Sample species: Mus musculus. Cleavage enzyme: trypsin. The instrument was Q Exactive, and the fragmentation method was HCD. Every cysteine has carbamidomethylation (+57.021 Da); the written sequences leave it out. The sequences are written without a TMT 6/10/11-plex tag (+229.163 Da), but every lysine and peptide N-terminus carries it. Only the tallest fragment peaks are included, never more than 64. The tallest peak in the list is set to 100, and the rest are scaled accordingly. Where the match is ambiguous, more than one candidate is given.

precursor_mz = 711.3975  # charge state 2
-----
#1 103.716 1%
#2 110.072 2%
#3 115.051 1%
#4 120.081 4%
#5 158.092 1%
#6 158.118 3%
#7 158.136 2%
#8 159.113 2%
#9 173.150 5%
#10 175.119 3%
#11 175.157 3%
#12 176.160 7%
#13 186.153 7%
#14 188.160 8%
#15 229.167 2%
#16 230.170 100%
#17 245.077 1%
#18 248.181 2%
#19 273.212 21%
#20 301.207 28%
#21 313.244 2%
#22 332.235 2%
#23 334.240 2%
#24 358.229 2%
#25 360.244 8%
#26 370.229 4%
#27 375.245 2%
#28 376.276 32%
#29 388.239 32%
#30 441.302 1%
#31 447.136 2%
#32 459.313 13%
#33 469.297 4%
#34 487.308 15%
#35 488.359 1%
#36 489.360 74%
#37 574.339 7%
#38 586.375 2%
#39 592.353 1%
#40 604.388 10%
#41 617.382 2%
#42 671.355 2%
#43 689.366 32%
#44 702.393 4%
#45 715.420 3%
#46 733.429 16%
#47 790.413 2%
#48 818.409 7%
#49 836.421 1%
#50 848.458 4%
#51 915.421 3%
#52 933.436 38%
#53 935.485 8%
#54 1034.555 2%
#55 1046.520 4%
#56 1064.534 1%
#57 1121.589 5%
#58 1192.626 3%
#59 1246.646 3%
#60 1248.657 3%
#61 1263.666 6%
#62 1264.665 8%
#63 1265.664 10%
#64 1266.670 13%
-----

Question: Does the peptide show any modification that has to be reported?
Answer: No, nothing to report.

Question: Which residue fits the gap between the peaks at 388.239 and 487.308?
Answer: Measured gap 99.069 versus residue mass 99.068: a match to valine (V).

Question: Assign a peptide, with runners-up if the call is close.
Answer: ASVSDEDLK
Confidence in the match: firm
Runners-up: none close

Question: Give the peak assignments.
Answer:
230.170: whole tag
245.077: int. DE
273.212: a1+
301.207: b1+
360.244: a2+
370.229: b2-H2O+
376.276: y1+
388.239: b2+
447.136: int. SDED
459.313: a3+
469.297: b3-H2O+
487.308: b3+
489.360: y2+
574.339: b4+
586.375: y3-H2O+
604.388: y3+
671.355: b5-H2O+
689.366: b5+
702.393: parent-H2O++
715.420: y4-H2O+
733.429: y4+
790.413: a6+
818.409: b6+
848.458: y5+
915.421: b7-H2O+
933.436: b7+
935.485: y6+
1034.555: y7+
1046.520: b8+
1121.589: y8+